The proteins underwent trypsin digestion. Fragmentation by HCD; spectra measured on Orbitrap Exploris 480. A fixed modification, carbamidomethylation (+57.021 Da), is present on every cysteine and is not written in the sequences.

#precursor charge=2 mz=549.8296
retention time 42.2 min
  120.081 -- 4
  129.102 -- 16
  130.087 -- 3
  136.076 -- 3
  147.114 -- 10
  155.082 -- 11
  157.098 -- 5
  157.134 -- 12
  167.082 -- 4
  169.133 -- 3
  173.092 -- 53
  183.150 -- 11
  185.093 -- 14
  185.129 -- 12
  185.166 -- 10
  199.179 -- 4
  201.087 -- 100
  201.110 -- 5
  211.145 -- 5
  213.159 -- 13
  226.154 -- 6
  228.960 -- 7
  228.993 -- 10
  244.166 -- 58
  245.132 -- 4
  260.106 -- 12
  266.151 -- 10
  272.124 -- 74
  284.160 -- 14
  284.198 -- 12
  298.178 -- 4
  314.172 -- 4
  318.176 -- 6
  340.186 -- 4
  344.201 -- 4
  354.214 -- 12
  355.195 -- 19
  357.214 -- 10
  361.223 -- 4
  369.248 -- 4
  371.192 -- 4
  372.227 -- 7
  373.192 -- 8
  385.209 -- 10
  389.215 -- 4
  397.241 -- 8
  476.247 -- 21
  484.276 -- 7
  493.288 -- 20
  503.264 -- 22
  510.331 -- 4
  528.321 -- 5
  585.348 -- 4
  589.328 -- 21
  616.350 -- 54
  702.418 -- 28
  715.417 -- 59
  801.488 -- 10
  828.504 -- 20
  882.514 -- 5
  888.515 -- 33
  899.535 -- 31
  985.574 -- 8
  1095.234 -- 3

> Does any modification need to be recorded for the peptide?
No, there is none to report.

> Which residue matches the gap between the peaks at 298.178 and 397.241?
Peak-to-peak difference 99.063; matches valine (V), residue mass 99.068.

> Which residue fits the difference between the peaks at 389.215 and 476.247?
Here the gap is 87.032, a match for serine (S) with its residue mass of 87.032.

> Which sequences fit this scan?
LPSVLISAGNK (0.99)

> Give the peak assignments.
y1 147.114
y3 318.176
y4 389.215
y5 476.247
y6 589.328
y7 702.418
y8 801.488
y9 888.515
y10 985.574
y10++ 493.288
b2 211.145
b3 298.178
b4 397.241
b5 510.331
y1-H2O 129.102
y1-NH3 130.087
y10-H2O++ 484.276
a2 183.150
a4 369.248
internal PSV-H2O 266.151
internal PSV 284.160

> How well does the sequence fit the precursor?
The expected m/z is 549.8295, making the error +0.2 ppm.